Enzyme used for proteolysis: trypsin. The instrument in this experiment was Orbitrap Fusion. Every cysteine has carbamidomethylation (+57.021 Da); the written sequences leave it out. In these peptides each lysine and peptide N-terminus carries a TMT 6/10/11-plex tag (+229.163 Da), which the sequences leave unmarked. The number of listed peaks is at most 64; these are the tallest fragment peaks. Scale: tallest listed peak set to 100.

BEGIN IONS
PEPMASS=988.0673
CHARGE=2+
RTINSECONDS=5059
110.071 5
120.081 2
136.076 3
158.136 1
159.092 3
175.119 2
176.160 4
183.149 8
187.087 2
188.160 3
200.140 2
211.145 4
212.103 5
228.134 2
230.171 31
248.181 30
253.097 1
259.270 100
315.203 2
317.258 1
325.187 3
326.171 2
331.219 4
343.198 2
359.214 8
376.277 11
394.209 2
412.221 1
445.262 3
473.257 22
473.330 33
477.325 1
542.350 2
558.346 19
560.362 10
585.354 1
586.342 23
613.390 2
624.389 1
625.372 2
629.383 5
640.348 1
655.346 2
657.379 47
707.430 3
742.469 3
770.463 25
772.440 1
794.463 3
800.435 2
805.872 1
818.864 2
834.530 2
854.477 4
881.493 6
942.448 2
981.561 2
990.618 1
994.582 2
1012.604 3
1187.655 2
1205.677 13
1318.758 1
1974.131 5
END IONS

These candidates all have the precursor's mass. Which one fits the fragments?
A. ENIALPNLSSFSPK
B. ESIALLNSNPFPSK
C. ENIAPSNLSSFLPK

Selected: A, ENIALPNLSSFSPK. The b and y ion matches total 15 for A, 4 for B and 7 for C.

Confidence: secure, 99%
Explained peaks: 120.081 (immonium F), 183.149 (int(LP-CO)), 200.140 (int(NI-CO)), 211.145 (int(LP)), 212.103 (int(PN)), 228.134 (int(NI)), 230.171 (intact tag), 325.187 (int(LPN)), 331.219 (a1), 359.214 (b1), 376.277 (y1), 412.221 (int(PNLS)), 445.262 (a2), 473.257 (b2), 473.330 (y2), 542.350 (y3-H2O), 558.346 (a3), 560.362 (y3), 586.342 (b3), 629.383 (a4), 640.348 (b4-NH3), 657.379 (b4), 707.430 (y4), 742.469 (a5), 770.463 (b5), 794.463 (y5), 881.493 (y6), 981.561 (b7), 994.582 (y7), 1187.655 (y9-H2O), 1205.677 (y9), 1318.758 (y10)